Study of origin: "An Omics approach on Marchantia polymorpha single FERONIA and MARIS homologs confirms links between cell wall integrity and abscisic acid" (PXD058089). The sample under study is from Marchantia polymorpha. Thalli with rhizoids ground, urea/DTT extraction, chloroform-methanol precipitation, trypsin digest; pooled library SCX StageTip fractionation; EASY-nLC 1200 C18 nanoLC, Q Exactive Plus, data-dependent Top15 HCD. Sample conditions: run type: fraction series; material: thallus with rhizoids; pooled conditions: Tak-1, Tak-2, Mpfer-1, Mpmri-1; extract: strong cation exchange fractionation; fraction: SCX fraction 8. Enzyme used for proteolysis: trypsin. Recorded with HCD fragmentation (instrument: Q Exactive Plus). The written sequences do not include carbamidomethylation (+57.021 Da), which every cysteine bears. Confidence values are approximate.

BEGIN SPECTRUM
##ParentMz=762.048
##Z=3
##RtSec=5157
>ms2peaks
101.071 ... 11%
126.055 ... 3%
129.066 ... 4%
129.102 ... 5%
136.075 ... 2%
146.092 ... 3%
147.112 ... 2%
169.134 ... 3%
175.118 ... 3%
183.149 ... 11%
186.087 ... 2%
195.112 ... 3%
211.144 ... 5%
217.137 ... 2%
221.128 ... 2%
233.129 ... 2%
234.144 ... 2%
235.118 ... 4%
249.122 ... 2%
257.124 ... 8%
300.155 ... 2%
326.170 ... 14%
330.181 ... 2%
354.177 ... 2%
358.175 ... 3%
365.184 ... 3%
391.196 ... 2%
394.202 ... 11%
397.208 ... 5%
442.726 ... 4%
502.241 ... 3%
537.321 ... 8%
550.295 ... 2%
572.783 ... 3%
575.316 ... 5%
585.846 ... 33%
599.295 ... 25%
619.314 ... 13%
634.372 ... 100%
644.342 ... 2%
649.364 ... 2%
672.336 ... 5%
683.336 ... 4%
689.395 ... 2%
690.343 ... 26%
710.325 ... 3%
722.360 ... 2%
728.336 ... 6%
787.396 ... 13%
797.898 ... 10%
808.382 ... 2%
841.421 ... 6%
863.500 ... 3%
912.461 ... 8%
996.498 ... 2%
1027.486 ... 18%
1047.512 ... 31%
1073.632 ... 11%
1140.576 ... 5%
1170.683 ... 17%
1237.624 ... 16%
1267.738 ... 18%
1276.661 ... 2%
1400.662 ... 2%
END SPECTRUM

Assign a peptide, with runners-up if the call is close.
KFDLADPPYPLDALEPHMSK (0.99)

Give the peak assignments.
mz,ion
129.10,y1-H2O
136.08,Imm-Y
147.11,y1
183.15,internal PL-CO
195.11,internal PP
211.14,internal PL
234.14,y2
235.12,internal PH
300.16,y5 2+
326.17,internal PLD
358.18,internal PPY
365.18,y3
391.20,b3
394.20,b7 2+
397.21,internal LADP
442.73,b8 2+
502.24,y4
572.78,b10 2+
575.32,b5
599.30,y5
619.31,y11 2+
672.34,b6-H2O
683.34,internal PPYPLD
690.34,b6
710.33,y6-H2O
722.36,b13 2+
728.34,y6
787.40,b7
797.90,y14 2+
841.42,y7
912.46,y8
1027.49,y9
1047.51,b9
1140.58,y10
1237.62,y11

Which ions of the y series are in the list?
y1, y2, y3, y4, y5, y6, y7, y8, y9, y10, y11 and y14.

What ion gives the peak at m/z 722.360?
m/z 722.360 is labelled b13 2+, which refers to the first 13 residues (KFDLADPPYPLDA), charge 2+.

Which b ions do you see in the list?
b3, b5, b6, b7, b8, b9, b10 and b13.

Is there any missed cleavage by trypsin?
Uncut after K1; total 1.